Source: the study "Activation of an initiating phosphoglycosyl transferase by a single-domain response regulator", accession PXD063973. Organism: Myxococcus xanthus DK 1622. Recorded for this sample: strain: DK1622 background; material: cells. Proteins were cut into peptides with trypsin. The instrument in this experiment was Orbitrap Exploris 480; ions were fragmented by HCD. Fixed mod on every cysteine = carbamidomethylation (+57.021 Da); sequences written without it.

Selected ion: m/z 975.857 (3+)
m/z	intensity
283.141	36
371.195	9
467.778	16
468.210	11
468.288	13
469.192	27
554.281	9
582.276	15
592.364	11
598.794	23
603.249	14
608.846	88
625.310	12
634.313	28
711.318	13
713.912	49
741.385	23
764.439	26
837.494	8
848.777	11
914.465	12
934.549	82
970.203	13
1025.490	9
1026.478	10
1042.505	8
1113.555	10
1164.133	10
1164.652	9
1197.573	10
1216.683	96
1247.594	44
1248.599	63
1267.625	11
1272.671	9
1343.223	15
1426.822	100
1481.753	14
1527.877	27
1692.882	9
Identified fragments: 468.288 is y4 | 837.494 is y9 | 934.549 is y10 +P | 467.778 is y10 2+ | 1216.683 is y13 +PGQ | 608.846 is y13 2+ | 1426.822 is y15 +PL | 713.912 is y15 2+ | 1527.877 is y16 +T | 764.439 is y16 2+ | 1164.133 is y24 2+ | 371.195 is b3 +QLE | 1042.505 is b9 | 1113.555 is b10 +A | 468.210 is b4-H2O | 469.192 is b4-NH3 | 582.276 is b5-NH3 | 711.318 is b6-NH3 | 1025.490 is b9-NH3 | 1197.573 is b11-NH3 | 1267.625 is b12-H2O | 1481.753 is b14-H2O | 1692.882 is b16-NH3 | 970.203 is p-NH3 3+ | 283.141 is PGQ internal
Candidate: QLEDLESNLATALTPLPGQPGAAGILAHK, probability 90%
PTMs: none | Chemical formula: C129H213N35O42 | Monoisotopic mass: 2924.5607 Da | Explained intensity: 71% | Protein's organism: Myxococcus xanthus | Precursor neutral mass: 2924.549 Da | Residues the ladder does not order: Q1-E3, D4-L5, E6-L9, T11-L13, P15-L16, P17-Q19, G21-I25, L26-K29